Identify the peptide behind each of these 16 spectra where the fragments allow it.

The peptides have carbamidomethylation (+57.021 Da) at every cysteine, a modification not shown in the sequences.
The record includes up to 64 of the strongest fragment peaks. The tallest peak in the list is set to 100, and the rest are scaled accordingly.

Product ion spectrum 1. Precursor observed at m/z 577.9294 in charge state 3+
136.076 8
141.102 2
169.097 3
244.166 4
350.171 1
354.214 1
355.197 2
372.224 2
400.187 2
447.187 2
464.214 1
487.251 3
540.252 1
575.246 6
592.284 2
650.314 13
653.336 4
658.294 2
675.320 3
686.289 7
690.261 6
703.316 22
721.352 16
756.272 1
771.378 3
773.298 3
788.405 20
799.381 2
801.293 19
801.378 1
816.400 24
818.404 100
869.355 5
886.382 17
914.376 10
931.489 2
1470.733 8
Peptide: YGS(ph)REQLPAYDQPK
Confidence: very high
Species: Exaiptasia diaphana
Ion assignments: 818.40 (y(7)+), 816.40 (b(7)-H3PO4+), 703.32 (b(6)-H3PO4+), 801.29 (b(6)+), 886.38 (a(7)+), 721.35 (y(6)+), 650.31 (y(5)+), 914.38 (b(7)+), 1470.73 (y(13)-H3PO4+), 136.08 (Imm-Y), 575.25 (internal-PAYDQ), 244.17 (y(2)+), 773.30 (a(6)+), 487.25 (y(4)+), 169.10 (internal-PA), 931.49 (y(8)+), 447.19 (internal-PAYD), 355.20 (y(3)-NH3+), 141.10 (internal-PA-CO), 372.22 (y(3)+), 354.21 (y(3)-H2O+), 801.38 (y(7)-NH3+)

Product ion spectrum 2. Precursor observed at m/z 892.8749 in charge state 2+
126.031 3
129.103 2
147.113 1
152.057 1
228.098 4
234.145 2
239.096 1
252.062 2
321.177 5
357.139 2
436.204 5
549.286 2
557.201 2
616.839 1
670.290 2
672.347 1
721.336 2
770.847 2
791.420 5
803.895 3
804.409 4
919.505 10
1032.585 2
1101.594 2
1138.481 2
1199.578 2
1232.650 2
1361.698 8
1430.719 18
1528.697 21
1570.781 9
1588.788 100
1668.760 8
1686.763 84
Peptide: SAS(ph)EMS(ph)IKLEIDSSK
Confidence: moderate
Other possibilities: S(ph)ASEMS(ph)IKLEIDSSK (very low)
Species: Exaiptasia diaphana
Ion assignments (best match): 1528.70 (y(13)-H3PO4+), 919.51 (y(8)+), 1361.70 (y(12)-H3PO4+), 321.18 (y(3)+), 791.42 (y(7)+), 436.20 (y(4)+), 228.10 (b(3)-H3PO4+), 770.85 (b(14)-H3PO4++), 549.29 (y(5)+), 721.34 (y(12)-H2O++), 1199.58 (y(10)+), 357.14 (b(4)-H3PO4+), 1232.65 (y(11)-H3PO4+), 1032.59 (y(9)+), 129.10 (y(1)-H2O+), 234.15 (y(2)+), 1138.48 (b(10)-H3PO4+), 1101.59 (y(10)-H3PO4+), 616.84 (y(11)-H3PO4++), 147.11 (y(1)+)

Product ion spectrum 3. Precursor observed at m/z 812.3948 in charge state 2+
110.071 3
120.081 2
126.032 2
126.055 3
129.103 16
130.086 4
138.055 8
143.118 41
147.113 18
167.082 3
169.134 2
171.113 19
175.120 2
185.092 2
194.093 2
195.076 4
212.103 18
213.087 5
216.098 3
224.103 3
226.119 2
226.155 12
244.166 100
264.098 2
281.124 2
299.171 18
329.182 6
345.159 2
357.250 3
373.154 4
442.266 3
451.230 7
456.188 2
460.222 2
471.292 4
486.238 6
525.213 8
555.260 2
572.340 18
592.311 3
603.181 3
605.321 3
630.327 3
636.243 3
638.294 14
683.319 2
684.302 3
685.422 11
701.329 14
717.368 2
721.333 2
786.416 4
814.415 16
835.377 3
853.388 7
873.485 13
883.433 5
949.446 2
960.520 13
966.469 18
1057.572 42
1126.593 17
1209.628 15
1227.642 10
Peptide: GIQTS(ph)PSGMITNIPK
Confidence: high
Other possibilities: GIQT(ph)SPSGMITNIPK (very low)
Species: Exaiptasia diaphana
Ion assignments (best match): 244.17 (y(2)+), 1057.57 (y(10)+), 143.12 (a(2)+), 171.11 (b(2)+), 299.17 (b(3)+), 572.34 (y(5)+), 147.11 (y(1)+), 1126.59 (y(11)-H3PO4+), 129.10 (y(1)-H2O+), 960.52 (y(9)+), 873.49 (y(8)+), 226.16 (y(2)-H2O+), 685.42 (y(6)+), 1227.64 (y(12)-H3PO4+), 329.18 (internal-ITN), 486.24 (internal-PSGMI), 471.29 (y(4)+), 373.15 (internal-PSGM), 130.09 (y(1)-NH3+), 167.08 (internal-PS-H2O), 216.10 (internal-TN), 357.25 (y(3)+), 442.27 (internal-ITNI), 460.22 (internal-MITN), 185.09 (internal-PS)

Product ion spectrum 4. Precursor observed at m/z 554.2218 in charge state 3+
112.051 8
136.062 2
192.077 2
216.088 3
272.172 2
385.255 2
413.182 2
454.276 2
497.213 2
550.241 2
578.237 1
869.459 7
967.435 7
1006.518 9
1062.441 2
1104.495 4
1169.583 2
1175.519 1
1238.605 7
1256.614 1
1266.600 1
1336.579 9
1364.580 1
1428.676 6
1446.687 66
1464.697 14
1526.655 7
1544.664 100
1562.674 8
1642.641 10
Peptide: EPS(ph)YHGSRDS(ph)LPR
Confidence: moderate
Other possibilities: EPS(ph)YHGS(ph)RDSLPR (very low)
Species: Exaiptasia diaphana
Ion assignments (best match): 1006.52 (y(9)-H3PO4+), 1336.58 (y(11)-H3PO4+), 967.44 (y(8)+), 869.46 (y(8)-H3PO4+), 1104.50 (y(9)+), 272.17 (y(2)+), 385.26 (y(3)+), 1169.58 (y(10)-H3PO4+), 454.28 (y(4)-H3PO4+)

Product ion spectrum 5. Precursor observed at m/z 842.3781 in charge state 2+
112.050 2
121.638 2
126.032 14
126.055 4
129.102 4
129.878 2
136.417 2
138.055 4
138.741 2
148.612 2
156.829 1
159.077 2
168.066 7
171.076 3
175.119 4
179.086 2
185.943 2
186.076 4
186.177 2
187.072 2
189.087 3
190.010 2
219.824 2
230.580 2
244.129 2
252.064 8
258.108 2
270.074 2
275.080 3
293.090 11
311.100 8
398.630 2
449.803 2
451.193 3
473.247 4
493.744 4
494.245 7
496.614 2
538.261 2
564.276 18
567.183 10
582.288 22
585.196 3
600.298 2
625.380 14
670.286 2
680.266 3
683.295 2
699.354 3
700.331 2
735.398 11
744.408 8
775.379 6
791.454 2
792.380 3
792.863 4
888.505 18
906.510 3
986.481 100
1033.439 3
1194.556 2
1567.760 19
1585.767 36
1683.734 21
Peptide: TSS(ph)QTIPPS(ph)PGPAKR
Confidence: high
Other possibilities: TSSQT(ph)IPPS(ph)PGPAKR (very low)
Species: Exaiptasia diaphana
Ion assignments (best match): 986.48 (y(9)+), 888.51 (y(9)-H3PO4+), 625.38 (y(6)+), 567.18 (b(5)-H2O+), 493.74 (y(9)++), 175.12 (y(1)+), 680.27 (b(6)-H2O+), 171.08 (b(2)-H2O+), 792.38 (y(7)+), 585.20 (b(5)+), 189.09 (b(2)+), 699.35 (y(13)-H3PO4++), 600.30 (b(6)-H3PO4+), 791.45 (y(8)-H3PO4+), 258.11 (b(3)-H3PO4+)

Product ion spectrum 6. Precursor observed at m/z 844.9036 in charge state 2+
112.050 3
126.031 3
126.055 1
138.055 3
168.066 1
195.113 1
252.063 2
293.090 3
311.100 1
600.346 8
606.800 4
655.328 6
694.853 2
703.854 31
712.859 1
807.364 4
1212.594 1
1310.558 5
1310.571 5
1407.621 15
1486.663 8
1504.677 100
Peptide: LAPPPGSSGSAS(ph)PLSQR
Confidence: low
Other possibilities: LAPPPGSSGS(ph)ASPLSQR (very low); LAPPPGSS(ph)GSASPLSQR (very low); LAPPPGS(ph)SGSASPLSQR (very low)
Species: Exaiptasia diaphana
Ion assignments (best match): 1504.68 (y(15)+), 703.85 (y(15)-H3PO4++), 1407.62 (y(14)+), 1486.66 (y(15)-H2O+), 600.35 (y(5)+), 655.33 (y(14)-H3PO4++), 1310.57 (y(13)+), 606.80 (y(13)-H3PO4++), 1212.59 (y(13)-H3PO4+), 195.11 (internal-PP)

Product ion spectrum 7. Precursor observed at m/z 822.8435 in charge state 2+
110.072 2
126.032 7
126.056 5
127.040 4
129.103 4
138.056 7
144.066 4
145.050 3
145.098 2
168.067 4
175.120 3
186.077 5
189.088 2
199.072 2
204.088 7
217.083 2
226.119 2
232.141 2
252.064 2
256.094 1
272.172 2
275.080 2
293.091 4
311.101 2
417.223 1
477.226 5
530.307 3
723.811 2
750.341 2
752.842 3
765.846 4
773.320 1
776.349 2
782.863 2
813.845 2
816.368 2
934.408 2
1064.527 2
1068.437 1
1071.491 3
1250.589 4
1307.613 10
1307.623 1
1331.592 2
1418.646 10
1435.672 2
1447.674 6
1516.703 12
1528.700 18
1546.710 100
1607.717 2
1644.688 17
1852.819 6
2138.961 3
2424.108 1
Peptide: KSS(ph)RGDSAPSDGGGMR
Confidence: low
Other possibilities: KS(ph)SRGDSAPSDGGGMR (very low)
Species: Exaiptasia diaphana
Ion assignments (best match): 1644.69 (precursor+), 477.23 (y(5)+), 175.12 (y(1)+), 813.85 (precursor-H2O++), 1331.59 (y(14)-H3PO4+), 934.41 (y(10)+), 776.35 (y(8)+)

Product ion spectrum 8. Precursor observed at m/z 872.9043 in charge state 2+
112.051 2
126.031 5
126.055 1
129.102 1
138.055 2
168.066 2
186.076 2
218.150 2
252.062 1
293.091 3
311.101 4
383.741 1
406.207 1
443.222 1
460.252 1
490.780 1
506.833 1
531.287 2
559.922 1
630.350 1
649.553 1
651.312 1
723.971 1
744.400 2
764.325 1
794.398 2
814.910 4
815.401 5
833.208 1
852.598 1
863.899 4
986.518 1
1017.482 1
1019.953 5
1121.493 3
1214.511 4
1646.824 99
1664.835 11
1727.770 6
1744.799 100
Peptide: S(ph)FGSRGSLENVANQAK
Confidence: moderate
Other possibilities: SFGSRGS(ph)LENVANQAK (very low); SFGS(ph)RGSLENVANQAK (very low)
Species: Exaiptasia diaphana
Ion assignments (best match): 1744.80 (precursor+), 863.90 (precursor-H2O++), 1214.51 (b(11)+), 531.29 (y(5)+), 218.15 (y(2)+), 744.40 (y(7)+), 651.31 (b(13)-H3PO4++), 460.25 (y(4)+), 764.33 (b(14)++), 443.22 (y(4)-NH3+), 986.52 (y(9)+), 630.35 (y(6)+), 129.10 (y(1)-H2O+), 1017.48 (b(10)-H3PO4+)

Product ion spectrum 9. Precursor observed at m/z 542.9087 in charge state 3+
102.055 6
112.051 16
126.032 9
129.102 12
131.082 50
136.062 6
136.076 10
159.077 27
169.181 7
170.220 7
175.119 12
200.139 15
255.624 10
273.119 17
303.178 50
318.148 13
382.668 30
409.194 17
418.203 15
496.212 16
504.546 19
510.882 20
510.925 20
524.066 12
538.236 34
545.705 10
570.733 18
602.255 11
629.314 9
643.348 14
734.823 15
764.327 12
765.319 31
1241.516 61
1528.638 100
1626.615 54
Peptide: SANLTNESS(ph)PKDQR
Confidence: moderate
Other possibilities: SANLTNES(ph)SPKDQR (very low)
Species: Exaiptasia diaphana
Ion assignments (best match): 1241.52 (y(10)+), 131.08 (a(2)+), 303.18 (y(2)+), 159.08 (b(2)+), 570.73 (y(9)++), 273.12 (b(3)+), 734.82 (y(12)++), 418.20 (y(3)+), 643.35 (y(5)+), 175.12 (y(1)+), 102.06 (Imm-E)

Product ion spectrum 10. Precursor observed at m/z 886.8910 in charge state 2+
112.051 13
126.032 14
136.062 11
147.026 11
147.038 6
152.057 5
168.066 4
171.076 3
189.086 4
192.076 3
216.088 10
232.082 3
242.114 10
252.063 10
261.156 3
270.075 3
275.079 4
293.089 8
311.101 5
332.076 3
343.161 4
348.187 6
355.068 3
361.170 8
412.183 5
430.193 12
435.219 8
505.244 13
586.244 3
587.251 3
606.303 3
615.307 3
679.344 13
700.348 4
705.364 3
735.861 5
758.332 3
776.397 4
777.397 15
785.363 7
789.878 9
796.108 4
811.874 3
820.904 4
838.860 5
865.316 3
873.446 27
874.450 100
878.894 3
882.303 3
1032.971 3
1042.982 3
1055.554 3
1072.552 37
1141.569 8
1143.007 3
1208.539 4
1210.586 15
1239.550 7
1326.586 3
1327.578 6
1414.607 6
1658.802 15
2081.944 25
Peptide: STATSSS(ph)PTPPPFSSNK
Confidence: moderate
Other possibilities: STATSS(ph)SPTPPPFSSNK (very low); STATS(ph)SSPTPPPFSSNK (very low); STATSSSPT(ph)PPPFSSNK (very low)
Species: Exaiptasia diaphana
Ion assignments (best match): 873.45 (y(8)+), 679.34 (y(6)+), 430.19 (b(5)-H2O+), 242.11 (b(3)-H2O+), 435.22 (y(4)+), 361.17 (b(4)+), 348.19 (y(3)+), 343.16 (b(4)-H2O+), 189.09 (b(2)+), 776.40 (y(7)+), 171.08 (b(2)-H2O+), 261.16 (y(2)+)

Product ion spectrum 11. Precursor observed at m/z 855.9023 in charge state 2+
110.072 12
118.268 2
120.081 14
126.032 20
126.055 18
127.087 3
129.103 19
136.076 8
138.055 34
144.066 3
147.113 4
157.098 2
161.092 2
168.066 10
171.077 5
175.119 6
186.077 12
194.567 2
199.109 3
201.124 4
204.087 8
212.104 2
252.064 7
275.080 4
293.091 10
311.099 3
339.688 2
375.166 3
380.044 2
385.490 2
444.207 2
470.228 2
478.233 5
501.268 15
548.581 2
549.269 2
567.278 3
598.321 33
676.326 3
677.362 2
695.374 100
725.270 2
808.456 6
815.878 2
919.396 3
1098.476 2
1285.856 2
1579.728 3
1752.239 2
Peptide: TS(ph)ASFSIELPPPGEAK
Confidence: low
Other possibilities: T(ph)SASFSIELPPPGEAK (very low); TSASFS(ph)IELPPPGEAK (very low); TSAS(ph)FSIELPPPGEAK (very low)
Species: Exaiptasia diaphana
Ion assignments (best match): 695.37 (y(7)+), 598.32 (y(6)+), 129.10 (y(1)-H2O+), 501.27 (y(5)+), 120.08 (Imm-F), 808.46 (y(8)+), 171.08 (b(2)-H3PO4+), 478.23 (internal-PPPGE), 201.12 (y(2)-NH3+), 147.11 (y(1)+), 676.33 (b(7)-H3PO4+), 677.36 (y(7)-H2O+), 549.27 (internal-PPPGEA)

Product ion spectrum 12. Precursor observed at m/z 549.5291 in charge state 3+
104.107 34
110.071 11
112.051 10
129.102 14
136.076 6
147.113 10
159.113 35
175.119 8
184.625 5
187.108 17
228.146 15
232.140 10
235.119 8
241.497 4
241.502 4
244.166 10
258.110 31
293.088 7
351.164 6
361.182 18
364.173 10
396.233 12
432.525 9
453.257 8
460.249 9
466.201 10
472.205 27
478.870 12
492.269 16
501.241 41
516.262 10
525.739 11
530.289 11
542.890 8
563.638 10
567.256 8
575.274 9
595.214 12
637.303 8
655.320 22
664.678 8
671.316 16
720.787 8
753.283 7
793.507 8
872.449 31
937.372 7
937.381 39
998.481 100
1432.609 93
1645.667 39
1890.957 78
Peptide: HPGSES(ph)ETS(ph)DVEGR
Confidence: very low
Other possibilities: HPGSES(ph)ET(ph)SDVEGR (very low); HPGSESET(ph)S(ph)DVEGR (very low); HPGS(ph)ES(ph)ETSDVEGR (very low)
Ion assignments (best match): 361.18 (y(3)+), 110.07 (Imm-H), 232.14 (y(2)+), 575.27 (y(5)+), 460.25 (y(4)+), 235.12 (b(2)+), 175.12 (y(1)+)

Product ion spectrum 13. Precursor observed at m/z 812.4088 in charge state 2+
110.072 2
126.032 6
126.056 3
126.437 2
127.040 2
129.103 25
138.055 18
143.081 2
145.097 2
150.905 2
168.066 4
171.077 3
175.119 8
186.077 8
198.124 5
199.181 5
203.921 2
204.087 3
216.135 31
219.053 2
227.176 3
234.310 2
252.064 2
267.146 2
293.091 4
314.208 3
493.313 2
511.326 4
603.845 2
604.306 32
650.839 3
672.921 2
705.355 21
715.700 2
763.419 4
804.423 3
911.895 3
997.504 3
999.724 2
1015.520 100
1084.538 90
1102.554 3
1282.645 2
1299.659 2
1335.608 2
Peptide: LLSKS(ph)PNVTPTSSGR
Confidence: high
Species: Exaiptasia diaphana
Ion assignments: 1015.52 (y(10)+), 1084.54 (y(11)-H3PO4+), 604.31 (y(6)+), 216.14 (internal-SK), 705.36 (y(7)+), 175.12 (y(1)+), 199.18 (a(2)+), 198.12 (internal-SK-H2O), 511.33 (b(5)-H3PO4+), 763.42 (precursor-H3PO4++), 804.42 (y(8)+), 314.21 (b(3)+), 227.18 (b(2)+), 997.50 (y(10)-H2O+), 1299.66 (y(13)-H3PO4+)

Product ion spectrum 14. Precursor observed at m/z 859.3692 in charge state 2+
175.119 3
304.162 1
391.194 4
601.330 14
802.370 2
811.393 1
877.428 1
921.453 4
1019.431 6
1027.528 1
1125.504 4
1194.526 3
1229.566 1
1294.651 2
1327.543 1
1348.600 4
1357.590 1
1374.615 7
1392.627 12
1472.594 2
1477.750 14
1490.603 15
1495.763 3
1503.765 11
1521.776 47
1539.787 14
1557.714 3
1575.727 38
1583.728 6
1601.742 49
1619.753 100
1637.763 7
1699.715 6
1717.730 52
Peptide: GGIPTS(ph)SRNS(ph)PISER
Confidence: moderate
Other possibilities: GGIPTS(ph)S(ph)RNSPISER (very low)
Species: Exaiptasia diaphana
Ion assignments (best match): 1717.73 (precursor+), 1490.60 (y(12)+), 601.33 (y(5)+), 1392.63 (y(12)-H3PO4+), 1019.43 (b(10)-H3PO4+), 1125.50 (y(9)+), 391.19 (y(3)+), 1194.53 (y(10)-H3PO4+), 175.12 (y(1)+), 1472.59 (y(12)-H2O+), 1327.54 (b(12)+), 304.16 (y(2)+), 1229.57 (b(12)-H3PO4+), 1027.53 (y(9)-H3PO4+)

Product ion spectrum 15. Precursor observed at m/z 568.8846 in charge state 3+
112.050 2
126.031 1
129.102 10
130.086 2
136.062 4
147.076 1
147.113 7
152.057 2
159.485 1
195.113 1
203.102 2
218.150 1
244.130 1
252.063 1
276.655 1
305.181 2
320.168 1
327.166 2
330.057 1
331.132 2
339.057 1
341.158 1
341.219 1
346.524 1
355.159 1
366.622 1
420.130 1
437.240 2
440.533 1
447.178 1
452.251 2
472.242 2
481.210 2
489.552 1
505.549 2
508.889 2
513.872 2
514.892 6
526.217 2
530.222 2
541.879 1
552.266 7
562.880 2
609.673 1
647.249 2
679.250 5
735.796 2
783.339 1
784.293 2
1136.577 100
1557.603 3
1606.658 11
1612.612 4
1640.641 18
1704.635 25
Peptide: M(ox)SLHSHDS(ph)M(ox)DFSAK
Confidence: high
Ion assignments: 1704.64 (precursor+), 129.10 (y(1)-H2O+), 147.11 (y(1)+), 679.25 (y(11)++), 1557.60 (y(13)+), 562.88 (precursor-H2O+++), 452.25 (y(4)+), 130.09 (y(1)-NH3+), 305.18 (y(3)+), 647.25 (y(11)-CH4SO++), 735.80 (y(12)++), 218.15 (y(2)+), 783.34 (y(7)-H3PO4+), 355.16 (b(6)++), 447.18 (b(8)-H3PO4++), 320.17 (a(3)+)

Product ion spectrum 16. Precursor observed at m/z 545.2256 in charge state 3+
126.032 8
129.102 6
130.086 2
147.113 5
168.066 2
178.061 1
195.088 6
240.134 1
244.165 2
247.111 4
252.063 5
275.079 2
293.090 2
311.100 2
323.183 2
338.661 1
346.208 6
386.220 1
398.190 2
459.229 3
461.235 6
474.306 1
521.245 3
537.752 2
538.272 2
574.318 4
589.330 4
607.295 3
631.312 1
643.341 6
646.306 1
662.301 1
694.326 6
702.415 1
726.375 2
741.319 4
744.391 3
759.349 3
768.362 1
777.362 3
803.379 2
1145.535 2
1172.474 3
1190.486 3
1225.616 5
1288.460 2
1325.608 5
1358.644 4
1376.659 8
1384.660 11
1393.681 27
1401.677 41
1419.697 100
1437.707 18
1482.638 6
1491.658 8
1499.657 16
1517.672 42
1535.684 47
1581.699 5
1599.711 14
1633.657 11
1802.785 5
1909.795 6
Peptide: KGHSQS(ph)STS(ph)LDAQK
Confidence: low
Other possibilities: KGHSQSS(ph)TS(ph)LDAQK (very low)
Species: Exaiptasia diaphana
Ion assignments (best match): 1633.66 (precursor+), 346.21 (y(3)+), 461.24 (y(4)+), 129.10 (y(1)-H2O+), 694.33 (b(7)-H3PO4+), 643.34 (y(6)-H3PO4+), 147.11 (y(1)+), 574.32 (y(5)+), 741.32 (y(6)+), 607.30 (b(6)-H3PO4+), 521.25 (b(5)-NH3+), 744.39 (y(7)-H3PO4+), 1190.49 (b(11)-H3PO4+), 323.18 (b(3)+), 538.27 (b(5)+), 398.19 (b(8)-H3PO4++), 1288.46 (b(11)+), 130.09 (y(1)-NH3+)

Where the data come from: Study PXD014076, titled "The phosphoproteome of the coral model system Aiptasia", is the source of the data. Source species: Exaiptasia diaphana. Urea lysis, FASP trypsin/Lys-C digestion, high pH reversed-phase fractionation, TiO2 phosphopeptide enrichment, nanoLC on C18 with Q Exactive HF (DDA) or Orbitrap Fusion Lumos (DIA). Digestion enzyme: trypsin. Fragment m/z values are singly charged equivalents where a charge could be assigned, and as recorded otherwise.